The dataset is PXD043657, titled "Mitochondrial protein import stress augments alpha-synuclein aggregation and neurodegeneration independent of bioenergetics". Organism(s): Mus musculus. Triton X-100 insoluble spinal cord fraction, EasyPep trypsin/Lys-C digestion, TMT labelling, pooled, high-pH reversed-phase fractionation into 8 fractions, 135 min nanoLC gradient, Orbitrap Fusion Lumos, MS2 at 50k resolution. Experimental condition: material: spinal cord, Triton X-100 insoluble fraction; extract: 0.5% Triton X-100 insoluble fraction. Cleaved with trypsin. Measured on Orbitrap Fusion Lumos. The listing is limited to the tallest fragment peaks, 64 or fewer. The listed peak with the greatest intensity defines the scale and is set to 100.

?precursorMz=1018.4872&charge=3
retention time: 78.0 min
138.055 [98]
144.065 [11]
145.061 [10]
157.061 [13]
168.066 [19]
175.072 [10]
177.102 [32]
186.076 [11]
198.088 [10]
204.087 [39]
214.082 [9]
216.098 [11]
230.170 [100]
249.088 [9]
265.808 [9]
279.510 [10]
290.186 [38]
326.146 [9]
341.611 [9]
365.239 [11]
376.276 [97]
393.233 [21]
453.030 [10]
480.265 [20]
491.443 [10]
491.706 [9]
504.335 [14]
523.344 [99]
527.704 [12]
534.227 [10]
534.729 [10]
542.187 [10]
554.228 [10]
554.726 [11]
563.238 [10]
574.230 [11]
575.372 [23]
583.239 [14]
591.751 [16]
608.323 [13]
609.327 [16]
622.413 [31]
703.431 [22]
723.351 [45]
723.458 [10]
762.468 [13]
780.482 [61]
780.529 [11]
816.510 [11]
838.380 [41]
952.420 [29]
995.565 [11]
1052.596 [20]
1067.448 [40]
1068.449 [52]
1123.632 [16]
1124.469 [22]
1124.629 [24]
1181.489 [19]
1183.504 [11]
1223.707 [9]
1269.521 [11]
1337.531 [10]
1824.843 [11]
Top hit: (tmt)-YSQDDNDGGSSSSGASSVAGSQGTVFK(tmt), 0.99
PTMs: a TMT 6/10/11-plex tag on the N-terminus and a TMT 6/10/11-plex tag on K27; Formula: C120[13C]8H199N33[15N]2O51; Theoretical neutral mass: 3052.4263 Da; Precursor mass error: +4.4 ppm; Explained intensity: 57%; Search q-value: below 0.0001; Stretches of unproven order: S10-V18, S21-Q22
What each peak is: int GS 145.061 | int SS-H2O 157.061 | int SS 175.072 | int SQ-H2O 198.088 | int SQ 216.098 | tag ion 230.170 | a1 365.239 | y1 376.276 | b1 393.233 | b2 480.265 | y2 523.344 | b3 608.323 | y3 622.413 | b4 723.351 | y4 723.458 | y5-H2O 762.468 | y5 780.482 | b5 838.380 | b6 952.420 | y7 995.565 | y8 1052.596 | b7 1067.448 | b7 isotope 1068.449 | y9 1123.632 | b8 1124.469 | b9 1181.489